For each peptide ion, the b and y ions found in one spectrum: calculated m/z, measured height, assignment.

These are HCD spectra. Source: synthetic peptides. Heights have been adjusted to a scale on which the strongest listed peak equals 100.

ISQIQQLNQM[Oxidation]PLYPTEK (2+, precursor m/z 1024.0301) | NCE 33
147.113, 7 = y1
201.123, 3 = b2
276.155, 9 = y2
329.182, 21 = b3
377.203, 8 = y3
442.266, 8 = b4
474.256, 100 = y4
570.325, 3 = b5
637.319, 25 = y5
698.383, 4 = b6
750.403, 2 = y6
811.467, 3 = b7
847.456, 31 = y7
994.491, 7 = y8
1053.569, 3 = b9
1236.593, 8 = y10
1349.677, 5 = y11
1477.736, 3 = y12
1605.794, 2 = y13

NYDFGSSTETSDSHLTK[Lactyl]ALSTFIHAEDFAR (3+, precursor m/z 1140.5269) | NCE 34
175.119, 100 = y1
278.114, 48 = b2
393.140, 39 = b3
708.331, 35 = y6
845.390, 66 = y7
1105.542, 35 = y9
1293.622, 43 = y11
1477.743, 37 = y13

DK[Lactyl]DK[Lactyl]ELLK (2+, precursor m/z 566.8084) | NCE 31
147.113, 67 = y1
260.197, 30 = y2
316.150, 35 = b2
373.281, 19 = y3
409.237, 1 = y6++
431.177, 14 = b3
437.214, 1 = b6++
502.324, 23 = y4
509.295, 15 = y7++
631.293, 7 = b4
702.440, 27 = y5
760.336, 7 = b5
817.467, 100 = y6
873.420, 3 = b6
986.504, 2 = b7
1017.583, 1 = y7

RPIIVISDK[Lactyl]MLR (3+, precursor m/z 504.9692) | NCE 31
175.119, 100 = y1
240.668, 4 = b4++
288.203, 8 = y2
290.202, 2 = b5++
346.745, 3 = b6++
367.245, 7 = b3
390.261, 4 = b7++
411.213, 5 = y6++
419.243, 15 = y3
480.329, 32 = b4
517.289, 1 = y8++
579.398, 42 = b5
619.360, 22 = y4
692.482, 15 = b6
734.387, 13 = y5
821.419, 38 = y6
934.503, 9 = y7
1094.657, 1 = b9

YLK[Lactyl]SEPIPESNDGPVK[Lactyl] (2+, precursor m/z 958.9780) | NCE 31
219.134, 1 = y1
277.155, 6 = b2
477.271, 59 = b3
507.741, 7 = y9++
564.303, 9 = b4
587.304, 1 = y5
612.809, 1 = y11++
693.345, 6 = b5
723.343, 1 = b12++
790.398, 2 = b6
903.482, 3 = b7
917.421, 6 = y8
1014.474, 91 = y9
1127.558, 7 = y10
1224.611, 100 = y11
1353.653, 9 = y12
1440.685, 25 = y13
1640.801, 1 = y14

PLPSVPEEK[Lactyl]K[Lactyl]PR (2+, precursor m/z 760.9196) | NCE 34
175.119, 5 = y1
211.144, 11 = b2
272.172, 4 = y2
308.197, 1 = b3
395.229, 2 = b4
472.288, 2 = y3
494.297, 1 = b5
514.275, 21 = y7++
563.809, 3 = y8++
655.851, 6 = y10++
672.404, 5 = y4
712.393, 1 = y11++
801.446, 6 = y5
930.489, 5 = y6
1027.542, 100 = y7
1126.610, 6 = y8
1213.642, 8 = y9
1310.695, 31 = y10

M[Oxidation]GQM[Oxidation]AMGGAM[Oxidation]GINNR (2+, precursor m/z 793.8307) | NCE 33
175.119, 19 = y1
205.064, 10 = b2
289.162, 9 = y2
333.123, 47 = b3
403.205, 34 = y3
453.217, 2 = y9++
480.158, 18 = b4
516.289, 6 = y4
518.737, 2 = y10++
551.195, 15 = b5
573.310, 28 = y5
627.773, 5 = y12++
682.236, 5 = b6
720.346, 15 = y6
791.383, 8 = y7
848.404, 22 = y8
905.426, 100 = y9
1036.466, 59 = y10
1107.503, 46 = y11
1254.539, 15 = y12
1382.597, 2 = y13

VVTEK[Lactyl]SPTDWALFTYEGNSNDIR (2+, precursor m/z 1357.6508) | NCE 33
175.119, 21 = y1
199.144, 21 = b2
288.203, 100 = y2
300.192, 21 = b3
403.230, 5 = y3
429.234, 11 = b4
517.273, 6 = y4
604.305, 14 = y5
629.350, 11 = b5
716.383, 12 = b6
718.348, 9 = y6
775.369, 66 = y7
904.412, 43 = y8
999.963, 2 = y17++
1029.510, 4 = b9
1067.475, 53 = y9
1168.523, 93 = y10
1215.589, 2 = b10
1286.626, 4 = b11
1315.591, 88 = y11
1428.675, 60 = y12
1499.713, 47 = y13
1685.792, 29 = y14
1800.819, 7 = y15
1901.866, 3 = y16
1998.919, 33 = y17